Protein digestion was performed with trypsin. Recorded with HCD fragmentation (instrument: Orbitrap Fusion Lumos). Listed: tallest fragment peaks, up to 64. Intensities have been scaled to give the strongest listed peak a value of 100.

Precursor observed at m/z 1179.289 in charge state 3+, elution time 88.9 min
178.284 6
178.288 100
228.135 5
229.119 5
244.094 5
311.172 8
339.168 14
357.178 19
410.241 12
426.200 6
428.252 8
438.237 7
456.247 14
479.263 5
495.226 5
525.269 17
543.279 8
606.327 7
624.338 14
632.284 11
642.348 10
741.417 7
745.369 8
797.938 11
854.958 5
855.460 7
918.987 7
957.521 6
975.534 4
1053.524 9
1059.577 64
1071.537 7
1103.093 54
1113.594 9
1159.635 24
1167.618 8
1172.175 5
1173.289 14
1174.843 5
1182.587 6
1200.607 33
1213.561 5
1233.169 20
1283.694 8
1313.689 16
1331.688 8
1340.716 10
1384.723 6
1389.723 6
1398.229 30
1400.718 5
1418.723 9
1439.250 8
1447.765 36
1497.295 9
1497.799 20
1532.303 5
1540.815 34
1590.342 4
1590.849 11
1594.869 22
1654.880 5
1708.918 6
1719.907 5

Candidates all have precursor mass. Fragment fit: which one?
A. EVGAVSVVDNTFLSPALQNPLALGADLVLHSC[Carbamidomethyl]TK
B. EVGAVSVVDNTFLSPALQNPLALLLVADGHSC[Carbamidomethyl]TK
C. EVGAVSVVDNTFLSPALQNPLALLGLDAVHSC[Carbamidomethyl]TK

Best fit: A

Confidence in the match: 0.99
Interpreted peaks: 228.135 (internal VGA), 229.119 (b2), 244.094 (internal GAD), 339.168 (b4-18), 357.178 (b4), 410.241 (internal PALQ), 428.252 (a5), 438.237 (b5-18), 456.247 (b5), 479.263 (y8^2), 495.226 (y4), 525.269 (b6-18), 543.279 (b6), 624.338 (b7-18), 632.284 (y5), 642.348 (b7), 741.417 (b8), 745.369 (y6), 797.938 (y15^2), 854.958 (y16^2), 855.460 (y16^2 isotope), 918.987 (y17^2), 957.521 (y8), 975.534 (y18^2), 1053.524 (b11-18), 1059.577 (y20^2), 1071.537 (b11), 1103.093 (y21^2), 1159.635 (y22^2), 1173.289 (precursor-18^3), 1182.587 (y11-18), 1200.607 (y11), 1233.169 (y23^2), 1283.694 (y24^2), 1313.689 (y12), 1331.688 (b13), 1340.716 (y25^2), 1384.723 (y13), 1389.723 (y26-17^2), 1398.229 (y26^2), 1400.718 (b14-18), 1418.723 (b14), 1439.250 (y27-17^2), 1447.765 (y27^2), 1497.295 (y28^2), 1497.799 (y28^2 isotope), 1532.303 (y29-17^2), 1540.815 (y29^2), 1590.342 (y30^2), 1590.849 (y30^2 isotope), 1594.869 (y15), 1708.918 (y16)